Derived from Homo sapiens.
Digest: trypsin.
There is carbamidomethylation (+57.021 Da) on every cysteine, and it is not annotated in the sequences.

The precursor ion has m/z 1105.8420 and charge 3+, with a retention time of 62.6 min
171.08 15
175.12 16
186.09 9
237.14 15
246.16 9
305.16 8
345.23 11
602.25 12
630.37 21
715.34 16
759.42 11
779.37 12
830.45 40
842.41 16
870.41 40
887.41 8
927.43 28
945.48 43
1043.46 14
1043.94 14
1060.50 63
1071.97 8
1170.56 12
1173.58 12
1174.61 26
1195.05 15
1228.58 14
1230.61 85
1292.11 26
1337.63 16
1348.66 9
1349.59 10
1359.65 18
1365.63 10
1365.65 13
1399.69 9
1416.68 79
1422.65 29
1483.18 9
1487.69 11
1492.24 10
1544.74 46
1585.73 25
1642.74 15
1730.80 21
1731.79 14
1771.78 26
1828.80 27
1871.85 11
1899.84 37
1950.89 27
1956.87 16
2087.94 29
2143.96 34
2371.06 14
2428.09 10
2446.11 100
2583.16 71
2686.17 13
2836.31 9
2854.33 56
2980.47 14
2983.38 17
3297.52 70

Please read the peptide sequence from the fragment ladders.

The 3+ precursor at m/z 1105.8420 corresponds to a neutral mass of 3314.504 Da.

Stepping through the y ions from the C-terminus, beginning from water plus a proton (19.018):
y1 175.12: +156.10 = R
y2 246.16: +71.04 = A
y3 345.23: +99.07 = V
y5 630.37: +285.14 = a gap, perhaps E + R, or V + W
y6 759.42: +129.05 = E
y7 830.45: +71.03 = A
y8 945.48: +115.03 = D
y9 1060.50: +115.02 = D
y10 1173.58: +113.08 = L/I
y11 1230.61: +57.03 = G
y12 1359.65: +129.04 = E
y13 1416.68: +57.03 = G
y 1544.74: +128.06 = a gap, perhaps Q, or A + G
y 1730.80: +186.06 = a gap, perhaps W, or A + D, or E + G
y 1950.89: +220.09 = a gap, perhaps G + Y
y 2087.94: +137.05 = H
y 2446.11: +358.17 = a stretch that the mass alone does not identify
y 2583.16: +137.05 = H
y 2854.33: +271.17 = a stretch that the mass alone does not identify
y 2983.38: +129.05 = E
Gap from the last y ion to MH+: 332.13 = a stretch that the mass alone does not identify

Reading the b ions from the N-terminus, with a proton (1.007) as the start:
b 186.09: +185.08 = a gap, perhaps A + N, or G + Q
b 870.41: +684.32 = a stretch that the mass alone does not identify
b 927.43: +57.02 = G
b 1228.58: +301.15 = a stretch that the mass alone does not identify
b 1365.63: +137.05 = H
b 1422.65: +57.02 = G
b 1642.74: +220.09 = a gap, perhaps G + Y
b 1771.78: +129.04 = E
b 1828.80: +57.02 = G
b 1899.84: +71.04 = A
b 1956.87: +57.03 = G
b 2371.06: +414.19 = a stretch that the mass alone does not identify
b 2686.17: +315.11 = a gap, perhaps E + W

The complement of y 2983.38 lies 147.05 from b 186.09: F
The complement of y 1730.80 lies 163.07 from b 1422.65: Y
The complement of y 1730.80 lies 57.02 from b 1642.74: G

That gives [185.08]FE[271.17]HG[301.15]HGYGEGAGEGLDDAE[285.14]VAR; these steps do not settle the rest. Each L may be isoleucine.

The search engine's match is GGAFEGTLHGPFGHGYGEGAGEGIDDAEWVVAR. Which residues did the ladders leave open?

The gap of 185.08 is GGA, calculated 185.080.
The gap of 271.17 is GTL, calculated 271.153.
The gap of 301.15 is PFG, calculated 301.143.
The gap of 285.14 is WV, calculated 285.148.
The peptide's calculated mass is 3314.502 Da.

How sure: 99%
Fragment assignments: 175.12 [y1], 186.09 [b3], 246.16 [y2], 345.23 [y3], 602.25 [b7-H2O], 630.37 [y5], 715.34 [b8-H2O], 759.42 [y6], 830.45 [y7], 842.41 [a9], 870.41 [b9], 927.43 [b10], 945.48 [y8], 1043.46 [b22 2+], 1060.50 [y9], 1071.97 [b23 2+], 1173.58 [y10], 1195.05 [y23 2+], 1228.58 [b13], 1230.61 [y11], 1337.63 [a14], 1359.65 [y12], 1365.63 [b14], 1416.68 [y13], 1422.65 [b15], 1483.18 [y29-H2O 2+], 1487.69 [y14], 1544.74 [y15], 1585.73 [b16], 1642.74 [b17], 1730.80 [y17], 1771.78 [b18], 1828.80 [b19], 1871.85 [a20], 1899.84 [b20], 1950.89 [y19], 1956.87 [b21], 2087.94 [y20], 2371.06 [b25], 2428.09 [y24-H2O], 2446.11 [y24], 2583.16 [y25], 2686.17 [b28], 2836.31 [y28-H2O], 2854.33 [y28], 2983.38 [y29]